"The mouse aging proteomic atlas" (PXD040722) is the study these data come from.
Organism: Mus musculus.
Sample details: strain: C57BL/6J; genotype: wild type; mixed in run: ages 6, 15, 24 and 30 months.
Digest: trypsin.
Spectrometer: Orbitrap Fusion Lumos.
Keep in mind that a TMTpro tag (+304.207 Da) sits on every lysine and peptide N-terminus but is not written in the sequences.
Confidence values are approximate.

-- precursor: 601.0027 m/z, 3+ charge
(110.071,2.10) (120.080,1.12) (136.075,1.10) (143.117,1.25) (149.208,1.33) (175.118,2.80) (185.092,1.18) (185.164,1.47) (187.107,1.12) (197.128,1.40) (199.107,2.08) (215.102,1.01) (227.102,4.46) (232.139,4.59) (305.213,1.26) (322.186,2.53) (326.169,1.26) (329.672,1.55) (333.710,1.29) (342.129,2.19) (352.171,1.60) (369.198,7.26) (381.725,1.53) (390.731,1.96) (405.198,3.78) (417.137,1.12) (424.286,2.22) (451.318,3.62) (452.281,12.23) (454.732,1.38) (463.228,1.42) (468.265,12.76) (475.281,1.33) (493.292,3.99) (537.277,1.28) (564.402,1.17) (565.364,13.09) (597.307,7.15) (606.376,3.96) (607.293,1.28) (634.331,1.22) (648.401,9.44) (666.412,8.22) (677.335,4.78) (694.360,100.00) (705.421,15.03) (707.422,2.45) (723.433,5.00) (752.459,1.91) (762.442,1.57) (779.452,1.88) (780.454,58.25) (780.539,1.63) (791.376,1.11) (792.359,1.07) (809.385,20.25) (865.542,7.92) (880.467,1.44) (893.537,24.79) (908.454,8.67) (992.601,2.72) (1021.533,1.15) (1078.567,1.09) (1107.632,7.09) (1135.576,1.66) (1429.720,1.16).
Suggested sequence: FLTGGLVDPEVHGR (confident)
Theoretical neutral mass: 1799.9855 Da; Share of listed intensity explained: 89%; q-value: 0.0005; Organism: Mus musculus; Peptide ends: one end was not made by the enzyme; Residues whose order the peaks leave open: none
Ion assignments: 110.071 H immonium | 120.080 F immonium | 175.118 y1 | 187.107 int. VD-CO | 199.107 int. PE-CO | 215.102 int. VD | 227.102 int. PE | 232.139 y2 | 305.213 intact tag | 326.169 int. PEV | 342.129 int. DPE | 352.171 y3-NH3 | 369.198 y3 | 405.198 y7²⁺ | 424.286 a1 | 452.281 b1 | 454.732 y8²⁺ | 463.228 int. PEVH | 468.265 y4 | 565.364 b2 | 597.307 y5 | 648.401 b3-H2O | 666.412 b3 | 677.335 y6-NH3 | 694.360 y6 | 705.421 b4-H2O | 723.433 b4 | 752.459 a5 | 762.442 b5-H2O | 780.454 b5 | 791.376 y7-H2O | 792.359 y7-NH3 | 809.385 y7 | 865.542 a6 | 893.537 b6 | 908.454 y8 | 992.601 b7 | 1021.533 y9 | 1078.567 y10 | 1107.632 b8 | 1135.576 y11